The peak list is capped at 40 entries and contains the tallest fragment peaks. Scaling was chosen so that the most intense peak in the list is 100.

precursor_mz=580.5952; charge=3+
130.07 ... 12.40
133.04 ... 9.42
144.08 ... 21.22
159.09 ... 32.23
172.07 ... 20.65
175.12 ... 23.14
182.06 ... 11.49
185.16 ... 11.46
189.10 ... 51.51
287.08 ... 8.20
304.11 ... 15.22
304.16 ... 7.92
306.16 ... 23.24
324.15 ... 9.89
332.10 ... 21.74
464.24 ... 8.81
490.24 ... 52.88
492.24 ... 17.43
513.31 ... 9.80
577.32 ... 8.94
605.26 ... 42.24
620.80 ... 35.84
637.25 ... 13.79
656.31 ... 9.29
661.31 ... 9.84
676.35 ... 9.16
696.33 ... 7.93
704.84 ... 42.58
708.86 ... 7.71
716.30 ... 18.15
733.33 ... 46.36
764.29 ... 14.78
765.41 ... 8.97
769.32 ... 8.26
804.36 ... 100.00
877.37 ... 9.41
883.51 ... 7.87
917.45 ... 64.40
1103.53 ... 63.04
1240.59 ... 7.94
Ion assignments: 175.12 [y1 +R]; 304.16 [y2 +E]; 490.24 [y3 +W]; 733.33 [y5 +QD]; 804.36 [y6 +A]; 917.45 [y7 +L]; 1103.53 [y8 +W]; 1240.59 [y9 +H]; 620.80 [y9++]; 656.31 [y10++ +A]; 704.84 [y11++ +P]; 172.07 [b1 +(+57.02)-N]; 332.10 [b2 +C(+57.02)]; 637.25 [b5 +PAH]; 716.30 [y5-NH3]; 696.33 [y11-NH3++]; 144.08 [a1]; 304.11 [a2]; 306.16 [int(PAH)]; 324.15 [int(HW)]; 492.24 [int(PAHW)]; 676.35 [int(PAHWLA)]; 133.04 [imm C(cam)]; 159.09 [imm W]
Proposed peptide: (+57.02)-NC(+57.02)PAHWLAQDWER 0.90
Molecular formula: C76H106N24O22S
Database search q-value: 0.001
Protein: ADAMTS-like protein 2 (Adamtsl2, Q7TSK7)
Observed mass: 1738.764 Da
Order not fixed by the main ion series: Q9-D10

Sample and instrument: The sample was prepared from Mus musculus. Conditions of this sample: strain: HEK293T (expression host); material: purified recombinant ADAMTSL2-Myc-6xHis protein. Protease used: trypsin. Instrument and fragmentation method: Q Exactive, HCD.